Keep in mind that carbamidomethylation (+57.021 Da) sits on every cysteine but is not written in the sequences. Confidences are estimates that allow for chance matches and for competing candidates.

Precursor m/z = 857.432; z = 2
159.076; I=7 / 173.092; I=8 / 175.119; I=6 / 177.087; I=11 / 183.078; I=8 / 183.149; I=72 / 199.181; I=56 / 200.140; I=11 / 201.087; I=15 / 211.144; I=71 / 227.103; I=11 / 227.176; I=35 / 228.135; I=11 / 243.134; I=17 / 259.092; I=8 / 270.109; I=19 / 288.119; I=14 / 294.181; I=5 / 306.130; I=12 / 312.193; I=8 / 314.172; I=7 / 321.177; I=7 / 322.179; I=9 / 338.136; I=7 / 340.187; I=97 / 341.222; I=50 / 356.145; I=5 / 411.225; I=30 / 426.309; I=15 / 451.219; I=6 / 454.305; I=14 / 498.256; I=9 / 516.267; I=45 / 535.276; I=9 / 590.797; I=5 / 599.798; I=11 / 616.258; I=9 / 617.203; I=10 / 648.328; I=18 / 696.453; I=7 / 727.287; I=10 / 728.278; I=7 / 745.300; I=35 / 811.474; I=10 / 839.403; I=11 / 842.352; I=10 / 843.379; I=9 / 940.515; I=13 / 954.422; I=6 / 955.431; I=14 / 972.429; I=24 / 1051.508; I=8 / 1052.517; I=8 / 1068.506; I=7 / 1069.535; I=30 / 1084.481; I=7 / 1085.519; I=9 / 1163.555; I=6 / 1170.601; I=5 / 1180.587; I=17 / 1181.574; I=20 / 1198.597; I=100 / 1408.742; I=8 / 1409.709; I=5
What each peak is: 159.076 y2-18, 173.092 int. EA-28, 177.087 y2, 183.078 int. EA-18, 183.149 int. PL-28, 199.181 a2, 200.140 int. LN-28, 201.087 int. EA, 211.144 int. PL, 227.103 int. EP, 227.176 b2, 228.135 int. LN, 243.134 int. LE, 259.092 int. EE, 288.119 y3-18, 306.130 y3, 314.172 int. LEA, 322.179 int. EPL-18, 338.136 int. EEP-18, 340.187 int. EPL, 341.222 b3, 356.145 int. EEP, 411.225 int. PLEA, 426.309 a4, 454.305 b4, 498.256 y5-18, 516.267 y5, 535.276 b9^2+, 590.797 b10-18^2+, 599.798 b10^2+, 648.328 b11^2+, 696.453 b6, 811.474 b7, 940.515 b8, 1052.517 b9-17, 1069.535 b9, 1170.601 a10, 1180.587 b10-18, 1181.574 b10-17, 1198.597 b10, 1408.742 b12
Candidate: LLNIKNDEEEPLEAS (0.99)
Formula: C73H120N18O29 | Calculated mass: 1712.8469 Da | Cleavages seen: 11 of 14

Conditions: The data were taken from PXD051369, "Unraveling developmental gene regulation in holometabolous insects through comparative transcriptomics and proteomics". The sample was prepared from Bombyx mori. Sample conditions: material: whole animal; time: egg, freshly laid (white); stage: egg. Proteins were digested with trypsin. Instrument and fragmentation method: Orbitrap Exploris 480, HCD.